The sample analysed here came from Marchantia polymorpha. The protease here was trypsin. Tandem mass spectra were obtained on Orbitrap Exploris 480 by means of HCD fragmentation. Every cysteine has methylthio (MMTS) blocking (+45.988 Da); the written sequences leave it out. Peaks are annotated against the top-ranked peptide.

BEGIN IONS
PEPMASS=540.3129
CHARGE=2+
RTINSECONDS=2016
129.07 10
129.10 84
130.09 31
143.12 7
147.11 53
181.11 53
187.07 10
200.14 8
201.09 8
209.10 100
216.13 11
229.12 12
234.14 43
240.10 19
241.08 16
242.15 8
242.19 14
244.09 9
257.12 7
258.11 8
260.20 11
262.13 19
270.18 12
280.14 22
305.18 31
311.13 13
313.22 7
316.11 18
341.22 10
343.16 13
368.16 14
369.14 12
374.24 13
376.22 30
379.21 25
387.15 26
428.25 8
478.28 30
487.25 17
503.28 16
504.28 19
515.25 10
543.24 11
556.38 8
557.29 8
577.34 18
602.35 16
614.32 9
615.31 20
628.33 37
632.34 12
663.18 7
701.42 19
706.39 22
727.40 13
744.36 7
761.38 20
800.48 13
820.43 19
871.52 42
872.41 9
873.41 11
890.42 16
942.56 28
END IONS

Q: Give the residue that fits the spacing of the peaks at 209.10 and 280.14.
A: gap=71.04; residue=alanine (A); residue mass=71.04

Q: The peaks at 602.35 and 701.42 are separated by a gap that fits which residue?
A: They sit 99.07 apart, and that matches valine (V) (residue mass 99.07).

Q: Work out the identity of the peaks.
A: 147.11 y1 +K; 260.20 y2 +I; 374.24 y3 +N; 503.28 y4 +E; 602.35 y5 +V; 701.42 y6 +V; 800.48 y7 +V; 871.52 y8 +A; 942.56 y9 +A; 209.10 b2 +HA; 280.14 b3 +A; 379.21 b4 +V; 478.28 b5 +V; 577.34 b6 +V; 706.39 b7 +E; 820.43 b8 +N; 129.10 y1-H2O; 130.09 y1-NH3; 262.13 b3-H2O; 181.11 a2; 229.12 int(VE); 242.15 int(AAV); 244.09 int(EN); 270.18 int(AVV); 341.22 int(AAVV); 343.16 int(VEN)

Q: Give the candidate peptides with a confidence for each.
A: HAAVVVENIK - very strong
Further peaks fit a co-eluting peptide: LKADEAVEEQQAASK (3+), giving 234.14 y2; 242.19 b2; 305.18 y3; 313.22 b3; 376.22 y4; 428.25 b4; 504.28 y5; 557.29 b5; 628.33 b6; 632.34 y6; 727.40 b7; 761.38 y7; 890.42 y8